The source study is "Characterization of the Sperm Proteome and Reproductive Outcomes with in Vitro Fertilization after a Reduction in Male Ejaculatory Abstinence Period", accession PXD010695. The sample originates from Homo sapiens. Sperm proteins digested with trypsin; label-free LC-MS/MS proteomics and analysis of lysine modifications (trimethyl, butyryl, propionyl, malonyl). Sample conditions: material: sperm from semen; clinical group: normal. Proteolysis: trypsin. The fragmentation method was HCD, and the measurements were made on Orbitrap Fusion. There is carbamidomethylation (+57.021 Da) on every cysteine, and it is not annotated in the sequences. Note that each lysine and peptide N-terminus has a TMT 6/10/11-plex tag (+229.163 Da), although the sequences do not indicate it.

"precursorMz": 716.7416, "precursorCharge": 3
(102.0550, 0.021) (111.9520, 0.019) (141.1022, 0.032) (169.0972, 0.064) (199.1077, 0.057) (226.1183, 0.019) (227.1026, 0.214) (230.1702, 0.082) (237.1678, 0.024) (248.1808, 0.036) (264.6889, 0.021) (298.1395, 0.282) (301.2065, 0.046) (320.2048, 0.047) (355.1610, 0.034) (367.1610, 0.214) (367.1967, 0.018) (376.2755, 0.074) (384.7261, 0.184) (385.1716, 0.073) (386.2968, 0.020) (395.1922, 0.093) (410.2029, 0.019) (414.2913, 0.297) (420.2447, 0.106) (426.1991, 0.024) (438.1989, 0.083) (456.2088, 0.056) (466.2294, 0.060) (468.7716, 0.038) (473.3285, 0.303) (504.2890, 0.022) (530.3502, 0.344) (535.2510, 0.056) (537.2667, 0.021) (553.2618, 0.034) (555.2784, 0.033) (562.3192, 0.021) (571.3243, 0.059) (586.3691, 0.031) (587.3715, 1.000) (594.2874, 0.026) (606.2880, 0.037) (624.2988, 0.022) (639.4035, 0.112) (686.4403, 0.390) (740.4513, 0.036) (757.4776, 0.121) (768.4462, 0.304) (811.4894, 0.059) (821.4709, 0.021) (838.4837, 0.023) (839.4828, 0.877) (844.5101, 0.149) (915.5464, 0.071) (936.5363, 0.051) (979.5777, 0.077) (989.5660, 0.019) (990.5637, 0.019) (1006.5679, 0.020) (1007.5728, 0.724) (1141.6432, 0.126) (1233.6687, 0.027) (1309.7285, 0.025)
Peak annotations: 376.2755 y1+ +K; 473.3285 y2+ +P; 237.1678 y2++; 530.3502 y3+ +G; 587.3715 y4+ +G; 686.4403 y5+ +V; 757.4776 y6+ +A; 844.5101 y7+ +S; 915.5464 y8+ +A; 1141.6432 y10+ +PE; 571.3243 y10++; 1309.7285 y12+ +PA; 301.2065 b1+ +A; 414.2913 b2+ +L; 639.4035 b4+ +PQ; 768.4462 b5+ +E; 839.4828 b6+ +A; 936.5363 b7+ +P; 1007.5728 b8+ +A; 1233.6687 b10+ +PE; 740.4513 y6-NH3+; 562.3192 y10-H2O++; 821.4709 b6-H2O+; 989.5660 b8-H2O+; 386.2968 a2+; 811.4894 a6+; 979.5777 a8+; 141.1022 int(AP-CO); 169.0972 int(AP); 199.1077 int(PE-CO); 226.1183 int(PQ); 227.1026 int(PE); 298.1395 int(EAP); 355.1610 int(PQE); 385.1716 int(PEAS); 395.1922 int(PAPE); 426.1991 int(PQEA); 456.2088 int(PEASA); 466.2294 int(PAPEA); 553.2618 int(PAPEAS); 555.2784 int(PEASAV); 594.2874 int(PQEAPA); 102.0550 Imm-E; 230.1702 whole tag; 990.5637 b8-H2O+ M+1
Sequence: ALPQEAPAPEASAVGGPK (secure, 99%)
Cleavages seen: 15 of 17
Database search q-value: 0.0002
Measured neutral mass: 2147.203 Da